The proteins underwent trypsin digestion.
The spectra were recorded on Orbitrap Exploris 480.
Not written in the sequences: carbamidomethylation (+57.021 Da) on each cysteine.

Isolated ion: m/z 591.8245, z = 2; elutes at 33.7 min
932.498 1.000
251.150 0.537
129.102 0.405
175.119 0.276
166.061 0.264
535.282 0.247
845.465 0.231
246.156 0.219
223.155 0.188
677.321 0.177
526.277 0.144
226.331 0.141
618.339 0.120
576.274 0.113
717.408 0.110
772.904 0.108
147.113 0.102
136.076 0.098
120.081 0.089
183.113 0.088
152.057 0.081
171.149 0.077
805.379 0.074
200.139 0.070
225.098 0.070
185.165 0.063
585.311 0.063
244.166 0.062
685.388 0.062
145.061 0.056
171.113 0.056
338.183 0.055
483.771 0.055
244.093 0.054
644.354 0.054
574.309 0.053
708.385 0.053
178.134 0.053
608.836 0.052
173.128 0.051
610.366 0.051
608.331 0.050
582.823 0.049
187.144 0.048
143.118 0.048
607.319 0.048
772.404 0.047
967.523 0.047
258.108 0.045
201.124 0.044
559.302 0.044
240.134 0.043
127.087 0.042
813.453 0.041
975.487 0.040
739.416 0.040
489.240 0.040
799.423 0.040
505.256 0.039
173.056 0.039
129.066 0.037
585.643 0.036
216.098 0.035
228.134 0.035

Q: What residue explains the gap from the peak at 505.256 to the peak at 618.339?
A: The spacing of 113.083 matches leucine or isoleucine (L/I), whose residue mass is 113.084.

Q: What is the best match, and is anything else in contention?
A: LHSQVLQAMR - 99%

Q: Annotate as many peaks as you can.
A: 932.498 is y8+ | 251.150 is b2+ | 175.119 is y1+ | 535.282 is y9++ | 845.465 is y7+ | 223.155 is a2+ | 526.277 is y9-H2O++ | 618.339 is y5+ | 717.408 is y6+ | 200.139 is QV-CO internal | 225.098 is HS internal | 338.183 is b3+ | 582.823 is precursor-H2O++ | 505.256 is y4+ | 216.098 is SQ internal | 228.134 is QV internal

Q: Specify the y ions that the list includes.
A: y1, y4, y5, y6, y7, y8 and y9.

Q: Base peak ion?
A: Identity of m/z 932.498: y8+ - the last 8 residues (SQVLQAMR), charge 1+.